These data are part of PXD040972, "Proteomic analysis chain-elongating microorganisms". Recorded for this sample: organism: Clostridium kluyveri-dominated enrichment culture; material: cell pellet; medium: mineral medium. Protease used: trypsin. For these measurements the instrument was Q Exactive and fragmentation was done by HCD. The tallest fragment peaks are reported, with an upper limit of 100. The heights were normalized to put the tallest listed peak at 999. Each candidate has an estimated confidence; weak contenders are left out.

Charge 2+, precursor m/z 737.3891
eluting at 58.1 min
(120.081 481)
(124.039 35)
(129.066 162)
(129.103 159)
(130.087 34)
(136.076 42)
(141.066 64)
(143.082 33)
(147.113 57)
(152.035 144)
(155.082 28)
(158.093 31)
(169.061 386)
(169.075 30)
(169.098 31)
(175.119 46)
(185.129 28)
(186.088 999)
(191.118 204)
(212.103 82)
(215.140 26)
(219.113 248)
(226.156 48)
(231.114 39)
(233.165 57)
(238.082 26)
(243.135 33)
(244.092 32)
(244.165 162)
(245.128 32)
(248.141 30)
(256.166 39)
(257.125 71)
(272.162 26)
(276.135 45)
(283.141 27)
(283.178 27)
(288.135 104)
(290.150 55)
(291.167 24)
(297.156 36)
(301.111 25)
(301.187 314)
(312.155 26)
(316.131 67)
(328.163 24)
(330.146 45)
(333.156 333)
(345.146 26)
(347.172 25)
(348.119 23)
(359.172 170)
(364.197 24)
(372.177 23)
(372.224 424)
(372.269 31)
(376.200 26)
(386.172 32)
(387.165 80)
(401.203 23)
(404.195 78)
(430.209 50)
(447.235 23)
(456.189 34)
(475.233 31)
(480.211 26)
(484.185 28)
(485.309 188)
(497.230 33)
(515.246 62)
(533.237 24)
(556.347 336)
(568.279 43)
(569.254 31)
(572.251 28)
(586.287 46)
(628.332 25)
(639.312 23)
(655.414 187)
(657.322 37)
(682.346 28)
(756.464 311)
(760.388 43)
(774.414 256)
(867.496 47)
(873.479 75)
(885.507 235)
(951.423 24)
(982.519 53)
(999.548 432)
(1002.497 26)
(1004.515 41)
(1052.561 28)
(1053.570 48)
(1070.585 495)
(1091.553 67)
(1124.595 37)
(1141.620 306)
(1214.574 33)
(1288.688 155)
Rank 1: GQFAANETVAIAGPK [confident]
Formula: C65H104N18O21 | Theoretical neutral mass: 1472.7623 Da | Bonds covered: 13 of 14 | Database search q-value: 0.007 | Observed mass: 1472.764 Da | Cleavage: one end was not made by the enzyme
Peak labels: imm F = 120.08 | internal-AG = 129.07 | y1-H2O = 129.10 | y1-NH3 = 130.09 | internal-AA = 143.08 | y1 = 147.11 | internal-GP = 155.08 | a2 = 158.09 | b2-NH3 = 169.06 | internal-AI = 185.13 | b2 = 186.09 | internal-FA-CO = 191.12 | internal-FA = 219.11 | y2-H2O = 226.16 | internal-NE = 244.09 | y2 = 244.17 | internal-QF-CO = 248.14 | internal-AIA = 256.17 | internal-AAN = 257.13 | internal-TVA = 272.16 | internal-QF = 276.14 | y3-H2O = 283.18 | internal-FAA = 290.15 | y3 = 301.19 | b3-NH3 = 316.13 | b3 = 333.16 | internal-QFA = 347.17 | y4 = 372.22 | a4 = 376.20 | b4-NH3 = 387.17 | internal-ETVA = 401.20 | b4 = 404.20 | a5 = 447.24 | b5 = 475.23 | y5 = 485.31 | y6 = 556.35 | b6-NH3 = 572.25 | y7 = 655.41 | y8 = 756.46 | y9-H2O = 867.50 | y9 = 885.51 | y10-NH3 = 982.52 | y10 = 999.55 | y11 = 1070.59 | y12-NH3 = 1124.60 | y12 = 1141.62 | y13 = 1288.69